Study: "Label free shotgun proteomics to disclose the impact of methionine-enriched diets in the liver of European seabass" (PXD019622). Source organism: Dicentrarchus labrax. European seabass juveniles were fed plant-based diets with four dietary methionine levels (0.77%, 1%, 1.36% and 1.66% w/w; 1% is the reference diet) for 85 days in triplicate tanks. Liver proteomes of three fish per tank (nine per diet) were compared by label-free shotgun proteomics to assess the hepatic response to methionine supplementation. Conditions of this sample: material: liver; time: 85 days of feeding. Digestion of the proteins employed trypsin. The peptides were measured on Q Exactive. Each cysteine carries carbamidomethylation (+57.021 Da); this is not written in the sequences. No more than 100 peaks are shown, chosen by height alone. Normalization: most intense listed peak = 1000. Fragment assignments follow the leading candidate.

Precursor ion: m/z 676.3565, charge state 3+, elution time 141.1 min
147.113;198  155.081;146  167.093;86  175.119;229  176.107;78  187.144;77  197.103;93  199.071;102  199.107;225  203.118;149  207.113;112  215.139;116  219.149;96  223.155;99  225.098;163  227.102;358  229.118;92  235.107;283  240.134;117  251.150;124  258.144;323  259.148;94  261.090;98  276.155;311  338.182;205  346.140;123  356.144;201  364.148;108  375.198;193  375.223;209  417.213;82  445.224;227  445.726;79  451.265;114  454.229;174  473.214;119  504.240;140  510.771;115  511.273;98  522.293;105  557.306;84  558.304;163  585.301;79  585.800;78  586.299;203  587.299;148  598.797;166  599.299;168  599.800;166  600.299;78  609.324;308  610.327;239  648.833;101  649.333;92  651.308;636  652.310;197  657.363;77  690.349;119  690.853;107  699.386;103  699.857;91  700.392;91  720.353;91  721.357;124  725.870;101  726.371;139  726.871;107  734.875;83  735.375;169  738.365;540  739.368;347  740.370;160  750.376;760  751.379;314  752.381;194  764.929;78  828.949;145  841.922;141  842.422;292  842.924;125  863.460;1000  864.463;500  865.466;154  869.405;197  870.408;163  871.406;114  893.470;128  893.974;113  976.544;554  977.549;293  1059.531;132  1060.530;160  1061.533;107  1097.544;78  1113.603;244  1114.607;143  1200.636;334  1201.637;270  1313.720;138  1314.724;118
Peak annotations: y1 = 175.119, y3 = 375.198, y4 = 504.240, y5 = 651.308, y6 = 750.376, y7 = 863.460, y8 = 976.544, y9 = 1113.603, y9++ = 557.306, y10 = 1200.636, y11 = 1313.720, y11++ = 657.363, y14++ = 828.949, y15++ = 893.470, internal-LSH = 338.182, internal-PEE = 356.144, internal-LLSH = 451.265, y5 isotope = 652.310, y6 isotope = 751.379, y6 2nd isotope = 752.381, y7 isotope = 864.463, y7 2nd isotope = 865.466, y15++ isotope = 893.974, y8 isotope = 977.549, y9 isotope = 1114.607, y10 isotope = 1201.637, y11 isotope = 1314.724
Best candidate: SGPEETLLSHLLVFEAER (prob. 99%)
Modifications: none | Matched intensity: 41% | Bond coverage: 12 of 17 | Protein: Uncharacterized protein (zgc:154075, A0A8P4G6Q0) | Residues: 404-421